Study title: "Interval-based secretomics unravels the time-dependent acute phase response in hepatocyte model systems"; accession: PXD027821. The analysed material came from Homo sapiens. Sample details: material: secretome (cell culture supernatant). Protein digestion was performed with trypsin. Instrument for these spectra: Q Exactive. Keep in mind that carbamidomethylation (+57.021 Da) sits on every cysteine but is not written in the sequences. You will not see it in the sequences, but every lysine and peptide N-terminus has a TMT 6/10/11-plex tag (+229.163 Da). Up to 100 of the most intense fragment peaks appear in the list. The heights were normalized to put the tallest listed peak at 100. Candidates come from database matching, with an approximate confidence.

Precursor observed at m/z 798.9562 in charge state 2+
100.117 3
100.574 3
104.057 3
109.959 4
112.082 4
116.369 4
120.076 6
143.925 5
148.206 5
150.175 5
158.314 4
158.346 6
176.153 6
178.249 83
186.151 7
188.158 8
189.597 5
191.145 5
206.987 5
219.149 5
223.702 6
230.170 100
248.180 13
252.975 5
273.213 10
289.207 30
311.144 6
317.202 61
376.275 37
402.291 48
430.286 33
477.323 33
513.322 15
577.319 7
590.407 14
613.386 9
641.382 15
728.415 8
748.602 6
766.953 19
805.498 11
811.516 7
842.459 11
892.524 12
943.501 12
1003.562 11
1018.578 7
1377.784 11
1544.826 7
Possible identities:
1. SIM[Oxidation]QSNTLTK, probability 0.99
PTMs: oxidation on M3; Error: +1.3 ppm; Explained intensity: 64%; Observed mass: 1595.898 Da; Residues whose order the peaks leave open: N6-T7
Annotation:
mz,ion
230.17,tag ion
289.21,a1
317.20,b1
376.28,y1
402.29,a2
430.29,b2
477.32,y2
513.32,b3-CH4SO
577.32,b3
590.41,y3
641.38,b4-CH4SO
728.42,b5-CH4SO
766.95,precursor-CH4SO^2
805.50,y5
842.46,b6-CH4SO
892.52,y6
943.50,b7-CH4SO
1003.56,y7-NH3